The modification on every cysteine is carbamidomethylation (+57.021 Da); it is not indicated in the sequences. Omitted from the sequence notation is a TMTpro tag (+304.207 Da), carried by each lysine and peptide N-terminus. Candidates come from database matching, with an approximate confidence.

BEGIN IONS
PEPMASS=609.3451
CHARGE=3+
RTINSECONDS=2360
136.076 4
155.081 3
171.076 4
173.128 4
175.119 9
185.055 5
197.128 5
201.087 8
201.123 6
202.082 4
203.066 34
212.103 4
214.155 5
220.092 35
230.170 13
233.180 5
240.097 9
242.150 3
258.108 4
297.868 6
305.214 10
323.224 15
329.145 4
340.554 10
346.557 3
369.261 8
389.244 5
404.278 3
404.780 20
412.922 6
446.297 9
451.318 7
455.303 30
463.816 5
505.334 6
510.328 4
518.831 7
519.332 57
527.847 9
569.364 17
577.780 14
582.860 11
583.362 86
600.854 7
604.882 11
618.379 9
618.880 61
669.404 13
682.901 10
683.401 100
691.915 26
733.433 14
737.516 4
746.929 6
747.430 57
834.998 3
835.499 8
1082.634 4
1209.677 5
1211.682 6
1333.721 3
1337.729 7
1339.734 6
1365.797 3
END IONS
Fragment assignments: 220.092 is y2 +SN, 737.516 is b1 +K, 369.261 is b1^2, 404.780 is b2^2 +A, 455.303 is b3^2 +T, 519.332 is b4^2 +Q, 583.362 is b5^2 +Q, 618.880 is b6^2 +A, 1365.797 is b7 +E, 683.401 is b7^2, 747.430 is b8^2 +Q, 202.082 is y2-H2O, 203.066 is y2-NH3, 446.297 is b3-H2O^2, 510.328 is b4-H2O^2, 173.128 is int(LS-CO), 201.087 is int(AE), 201.123 is int(LS), 214.155 is int(QL-CO), 240.097 is int(EQ-H2O), 242.150 is int(QL), 258.108 is int(EQ), 329.145 is int(QAE), 305.214 is intact tag
Plausible peptides:
* KATQQAEQLSN (confidence 99%)
PTMs: only the fixed ones | Elemental formula: C65[13C]14H134N18[15N]4O26 | Calculated monoisotopic mass: 1825.0191 Da | Cleavages seen: 9 of 10 | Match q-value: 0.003 | Protein: Myosin-11 (MYH11, P35749) | Residues: 1761-1771 | Taxon: Homo sapiens | Neutral mass: 1825.013 Da | Specificity: one end was not made by the enzyme | Order not fixed by the main ion series: S10-N11

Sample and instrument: Sample source (organism): Homo sapiens. Protein cleavage by trypsin. The peptide ions were fragmented by HCD; the mass spectrometer was Orbitrap Exploris 480.